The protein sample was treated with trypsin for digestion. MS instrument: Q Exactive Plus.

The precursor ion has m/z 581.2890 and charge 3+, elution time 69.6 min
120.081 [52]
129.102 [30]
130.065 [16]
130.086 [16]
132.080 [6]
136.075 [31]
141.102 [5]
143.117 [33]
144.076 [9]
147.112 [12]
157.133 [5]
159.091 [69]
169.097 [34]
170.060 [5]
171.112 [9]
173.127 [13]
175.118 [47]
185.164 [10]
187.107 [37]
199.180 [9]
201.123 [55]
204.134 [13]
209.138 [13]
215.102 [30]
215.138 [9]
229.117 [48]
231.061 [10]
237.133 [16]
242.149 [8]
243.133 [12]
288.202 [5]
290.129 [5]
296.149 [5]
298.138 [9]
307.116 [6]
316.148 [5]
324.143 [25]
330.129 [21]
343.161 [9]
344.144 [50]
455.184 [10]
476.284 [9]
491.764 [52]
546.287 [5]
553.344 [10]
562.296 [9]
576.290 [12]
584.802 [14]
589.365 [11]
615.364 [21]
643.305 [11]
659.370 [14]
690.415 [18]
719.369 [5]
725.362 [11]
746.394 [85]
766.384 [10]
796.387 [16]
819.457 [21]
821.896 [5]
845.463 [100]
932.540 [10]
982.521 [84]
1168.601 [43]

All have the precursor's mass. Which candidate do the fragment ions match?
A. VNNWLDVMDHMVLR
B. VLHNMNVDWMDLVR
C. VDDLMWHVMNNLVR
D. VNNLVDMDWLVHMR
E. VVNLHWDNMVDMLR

C, which is VDDLMWHVMNNLVR.

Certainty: 99%
Ion assignments:
* 175.118 = y1+
* 746.394 = y6+
* 845.463 = y7+
* 982.521 = y8+
* 491.764 = y8++
* 1168.601 = y9+
* 584.802 = y9++
* 821.896 = y13++
* 215.102 = b2+
* 330.129 = b3+
* 576.290 = y9-NH3++
* 187.107 = a2+
* 209.138 = int. HV-CO
* 231.061 = int. DD
* 237.133 = int. HV
* 296.149 = int. WH-CO
* 324.143 = int. WH
* 344.144 = int. DDL
* 455.184 = int. MWH
* 159.091 = imm. W
Another precursor seems to contribute: DLLETISTLR (2+), giving b2+ 229.117, y2+ 288.202, y4+ 476.284, y5+ 589.365, y6+ 690.415, y7+ 819.457, y8+ 932.540